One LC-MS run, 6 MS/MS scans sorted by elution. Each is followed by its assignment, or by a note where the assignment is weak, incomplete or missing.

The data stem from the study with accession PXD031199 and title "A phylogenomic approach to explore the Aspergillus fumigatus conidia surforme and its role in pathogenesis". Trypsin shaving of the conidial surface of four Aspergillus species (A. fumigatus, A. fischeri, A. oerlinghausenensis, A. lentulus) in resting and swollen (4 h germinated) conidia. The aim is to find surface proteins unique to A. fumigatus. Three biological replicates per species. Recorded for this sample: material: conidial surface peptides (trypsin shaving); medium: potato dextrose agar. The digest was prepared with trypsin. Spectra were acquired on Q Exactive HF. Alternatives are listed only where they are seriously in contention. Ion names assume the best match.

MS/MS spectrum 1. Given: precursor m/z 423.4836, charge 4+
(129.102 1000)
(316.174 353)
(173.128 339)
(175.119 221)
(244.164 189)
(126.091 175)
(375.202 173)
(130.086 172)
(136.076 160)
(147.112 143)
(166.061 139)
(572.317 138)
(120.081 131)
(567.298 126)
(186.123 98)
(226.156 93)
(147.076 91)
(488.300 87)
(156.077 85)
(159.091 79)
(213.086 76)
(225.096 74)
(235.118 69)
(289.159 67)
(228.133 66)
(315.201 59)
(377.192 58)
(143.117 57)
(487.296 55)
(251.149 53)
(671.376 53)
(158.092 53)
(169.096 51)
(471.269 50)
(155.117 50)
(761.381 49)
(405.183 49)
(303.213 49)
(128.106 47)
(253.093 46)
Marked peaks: 147.11 is y1, 244.16 is y2, 315.20 is y3, 129.10 is y1-H2O, 130.09 is y1-NH3, 226.16 is y2-H2O, 173.13 is a2, 471.27 is int. REGK, 136.08 is Imm-Y
Best candidate: TVTREGKPDYTKAPK
Reliability: possible, 60%
Lower-ranked matches: -
Neutral mass: 1689.905 Da

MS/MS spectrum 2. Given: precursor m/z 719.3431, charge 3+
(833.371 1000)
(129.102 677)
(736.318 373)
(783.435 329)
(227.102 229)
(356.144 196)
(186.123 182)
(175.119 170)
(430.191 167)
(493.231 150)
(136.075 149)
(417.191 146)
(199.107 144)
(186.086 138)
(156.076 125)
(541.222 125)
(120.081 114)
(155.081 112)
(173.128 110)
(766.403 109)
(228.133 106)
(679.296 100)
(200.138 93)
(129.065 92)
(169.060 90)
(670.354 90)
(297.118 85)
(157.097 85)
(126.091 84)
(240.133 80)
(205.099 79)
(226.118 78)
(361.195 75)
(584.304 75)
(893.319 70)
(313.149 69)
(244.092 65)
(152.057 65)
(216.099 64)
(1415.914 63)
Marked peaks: 175.12 is y1, 493.23 is y5, 679.30 is y7, 736.32 is y8, 833.37 is y9, 417.19 is y9²⁺, 200.14 is b2, 670.35 is b6, 783.44 is b7, 766.40 is b7-NH3, 155.08 is int. PG, 186.09 is int. AN, 199.11 is int. PE-CO, 216.10 is int. EN-CO, 226.12 is int. QP, 227.10 is int. PE, 228.13 is int. NL, 244.09 is int. EN, 356.14 is int. PEE, 541.22 is int. PEEGQ
Best candidate: KANLENIPEEGQPGGESSGSR
Reliability: probable, 90%
Lower-ranked matches: -
PTMs: none
Elemental formula: C87H142N28O36
Bonds covered: 8 of 20
Neutral mass: 2155.007 Da

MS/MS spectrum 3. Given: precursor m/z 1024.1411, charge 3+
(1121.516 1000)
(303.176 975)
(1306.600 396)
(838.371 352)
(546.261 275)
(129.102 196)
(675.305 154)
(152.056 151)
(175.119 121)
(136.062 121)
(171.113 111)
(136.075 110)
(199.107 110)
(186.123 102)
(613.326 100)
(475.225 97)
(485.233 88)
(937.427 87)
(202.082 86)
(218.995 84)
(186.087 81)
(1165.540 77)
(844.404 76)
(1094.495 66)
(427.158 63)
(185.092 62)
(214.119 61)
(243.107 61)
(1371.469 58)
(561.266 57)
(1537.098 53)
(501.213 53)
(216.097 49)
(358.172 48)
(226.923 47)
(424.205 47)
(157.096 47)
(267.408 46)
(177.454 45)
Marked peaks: 175.12 is y1, 303.18 is y2, 475.23 is y4, 546.26 is y5, 675.31 is y6, 838.37 is y7, 937.43 is y8, 1121.52 is y10, 561.27 is y10²⁺, 1306.60 is y12, 199.11 is b2, 485.23 is b5, 613.33 is b6, 844.40 is b9, 1094.50 is b11, 1165.54 is b12, 171.11 is a2, 129.10 is int. VG-CO, 157.10 is int. VG, 185.09 is int. PS, 186.09 is int. GQ, 186.12 is int. NV-CO, 202.08 is int. SN, 214.12 is int. NV, 216.10 is int. QS, 243.11 is int. GGQ, 358.17 is int. SNVG, 136.08 is Imm-Y
Best candidate: PTGTQKSGSSYAGGGQSNVGQPSVYEAGDQR
Reliability: confident, 99%
Lower-ranked matches: -
PTMs: none
Elemental formula: C126H196N40O50
Bonds covered: 15 of 30
Neutral mass: 3069.401 Da

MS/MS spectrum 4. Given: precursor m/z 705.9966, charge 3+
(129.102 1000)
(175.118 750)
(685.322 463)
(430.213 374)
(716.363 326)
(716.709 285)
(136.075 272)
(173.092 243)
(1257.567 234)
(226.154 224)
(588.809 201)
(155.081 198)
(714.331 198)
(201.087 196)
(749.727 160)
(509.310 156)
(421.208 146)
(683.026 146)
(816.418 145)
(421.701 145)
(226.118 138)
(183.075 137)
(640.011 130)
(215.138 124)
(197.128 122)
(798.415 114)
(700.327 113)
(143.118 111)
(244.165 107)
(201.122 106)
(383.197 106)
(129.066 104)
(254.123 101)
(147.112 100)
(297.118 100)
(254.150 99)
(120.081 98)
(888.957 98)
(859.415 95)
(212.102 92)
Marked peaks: 175.12 is y1, 859.42 is y7, 430.21 is y7²⁺, 685.32 is b6, 798.42 is b7, 1257.57 is b11, 714.33 is y6-NH3, 421.21 is y7-H2O²⁺, 421.70 is y7-NH3²⁺, 254.12 is b2-NH3, 700.33 is p-NH3³⁺
Best candidate: NREGLDLSEQDQPMRGDR
Reliability: possible, 60%
Lower-ranked matches: -
Neutral mass: 2114.968 Da

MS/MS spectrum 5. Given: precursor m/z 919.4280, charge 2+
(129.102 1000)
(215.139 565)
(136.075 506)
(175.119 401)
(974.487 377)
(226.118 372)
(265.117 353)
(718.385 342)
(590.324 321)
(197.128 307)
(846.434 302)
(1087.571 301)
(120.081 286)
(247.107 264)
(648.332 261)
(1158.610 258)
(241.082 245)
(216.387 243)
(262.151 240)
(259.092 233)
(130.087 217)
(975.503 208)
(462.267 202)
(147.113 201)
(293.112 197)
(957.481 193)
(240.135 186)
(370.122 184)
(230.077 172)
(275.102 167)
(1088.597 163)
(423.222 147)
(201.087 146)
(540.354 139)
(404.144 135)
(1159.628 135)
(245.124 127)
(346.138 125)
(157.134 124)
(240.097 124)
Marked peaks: 175.12 is y1, 262.15 is y2, 462.27 is y4, 590.32 is y6, 718.39 is y7, 846.43 is y8, 974.49 is y9, 1087.57 is y10, 1158.61 is y11, 293.11 is b2, 245.12 is y2-NH3, 957.48 is y9-NH3, 275.10 is b2-H2O, 404.14 is b3-H2O, 265.12 is a2, 201.09 is int. EA, 241.08 is int. EE-H2O, 259.09 is int. EE, 136.08 is Imm-Y
Best candidate: EYEEEALQQQGASISR
Reliability: confident, 99%
Lower-ranked matches: -
PTMs: none
Elemental formula: C76H120N22O31
Bonds covered: 10 of 15
Neutral mass: 1836.841 Da

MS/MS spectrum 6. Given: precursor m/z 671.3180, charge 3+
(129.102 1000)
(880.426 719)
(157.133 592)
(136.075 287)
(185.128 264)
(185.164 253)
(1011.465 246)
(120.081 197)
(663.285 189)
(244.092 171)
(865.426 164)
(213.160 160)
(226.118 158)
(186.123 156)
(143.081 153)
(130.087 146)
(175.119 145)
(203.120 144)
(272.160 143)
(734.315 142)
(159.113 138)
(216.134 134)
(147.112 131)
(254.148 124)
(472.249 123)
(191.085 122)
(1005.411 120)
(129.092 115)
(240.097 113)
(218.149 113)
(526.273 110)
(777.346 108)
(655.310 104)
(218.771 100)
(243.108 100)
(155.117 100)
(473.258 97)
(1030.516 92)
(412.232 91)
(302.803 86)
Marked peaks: 147.11 is y1, 218.15 is y2, 412.23 is y4, 526.27 is y5, 655.31 is y6, 880.43 is y8, 1011.47 is y9, 185.13 is b2, 272.16 is b3, 129.10 is y1-H2O, 130.09 is y1-NH3, 254.15 is b3-H2O, 157.13 is a2, 663.29 is int. PQENGH
Best candidate: ALSMNENQIMPQENGHAK
Reliability: confident, 99%
Lower-ranked matches: -
PTMs: none
Elemental formula: C82H134N26O29S2
Bonds covered: 9 of 17
Neutral mass: 2010.932 Da